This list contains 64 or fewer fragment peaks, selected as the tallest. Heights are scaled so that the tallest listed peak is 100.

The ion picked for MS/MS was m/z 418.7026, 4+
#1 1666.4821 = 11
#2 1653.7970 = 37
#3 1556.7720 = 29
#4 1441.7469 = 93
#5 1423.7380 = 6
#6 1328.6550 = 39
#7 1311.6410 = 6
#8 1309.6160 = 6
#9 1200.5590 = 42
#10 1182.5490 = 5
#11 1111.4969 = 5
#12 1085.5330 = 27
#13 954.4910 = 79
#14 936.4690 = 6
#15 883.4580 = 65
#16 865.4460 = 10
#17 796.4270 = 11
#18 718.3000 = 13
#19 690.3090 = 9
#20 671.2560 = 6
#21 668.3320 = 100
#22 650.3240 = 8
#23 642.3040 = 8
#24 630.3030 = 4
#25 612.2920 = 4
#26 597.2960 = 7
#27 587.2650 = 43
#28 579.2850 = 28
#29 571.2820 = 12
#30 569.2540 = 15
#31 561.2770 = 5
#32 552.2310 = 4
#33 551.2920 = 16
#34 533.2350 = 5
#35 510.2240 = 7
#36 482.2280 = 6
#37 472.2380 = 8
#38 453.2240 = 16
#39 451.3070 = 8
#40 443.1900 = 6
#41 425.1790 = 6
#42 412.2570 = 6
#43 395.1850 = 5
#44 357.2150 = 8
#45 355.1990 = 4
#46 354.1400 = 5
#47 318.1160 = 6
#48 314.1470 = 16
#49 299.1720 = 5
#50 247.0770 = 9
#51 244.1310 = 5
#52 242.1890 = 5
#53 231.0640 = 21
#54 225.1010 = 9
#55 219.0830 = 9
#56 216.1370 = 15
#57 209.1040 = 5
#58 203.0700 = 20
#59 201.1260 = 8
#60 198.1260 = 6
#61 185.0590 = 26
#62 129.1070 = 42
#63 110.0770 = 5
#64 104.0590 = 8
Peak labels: y3 +SHA = 314.1470, y4 +E = 443.1900, y5 +K = 571.2820, y6 +P = 668.3320, y7 +K = 796.4270, y8 +S = 883.4580, y9 +A = 954.4910, y10 +M = 1085.5330, y11 +D = 1200.5590, y12 +K = 1328.6550, y13 +L = 1441.7469, y14 +D = 1556.7720, b2 +DD = 231.0640, b4 +LK = 472.2380, b5 +D = 587.2650, b6 +M = 718.3000, y2-18 = 209.1040, y4-18 = 425.1790, y6-18 = 650.3240, y8-18 = 865.4460, y9-18 = 936.4690, y11-18 = 1182.5490, y12-17 = 1311.6410, y13-18 = 1423.7380, b5-18 = 569.2540, a2 = 203.0700, a6 = 690.3090, int(SK-18) = 198.1260, int(SK) = 216.1370, int(DM-28) = 219.0830, int(SH) = 225.1010, int(LK) = 242.1890, int(KD) = 244.1310, int(DM) = 247.0770, int(DMA) = 318.1160, int(ESH) = 354.1400, int(PKE) = 355.1990, int(DLK) = 357.2150, int(KESH) = 482.2280, int(PKESH) = 579.2850
Hits: {"DDLKDMASKPKESHA": "99%"}
Modifications: none; Chemical formula: C69H114N20O26S; Calculated monoisotopic mass: 1670.7934 Da; Explained intensity: 76%; Bond coverage: 12 of 14; Protein: Cochlin (COCH, O43405); Protein positions: 507-521; Taxon: Homo sapiens; Neutral mass: 1670.781 Da

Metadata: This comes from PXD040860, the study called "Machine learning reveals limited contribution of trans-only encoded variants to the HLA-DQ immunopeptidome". The sample under study is from Homo sapiens. Conditions of this sample: run type: fraction series; strain: IHW09090; material: HLA-homozygous B lymphoblastoid cells; medium: RPMI with 15% fetal bovine serum and sodium pyruvate; extract: HLA-DQ-bound peptides (SPVL3 antibody affinity eluate); fraction: RP-HPLC fraction 15. The peptides were measured without protease digestion. Note that the instrument was TripleTOF 5600.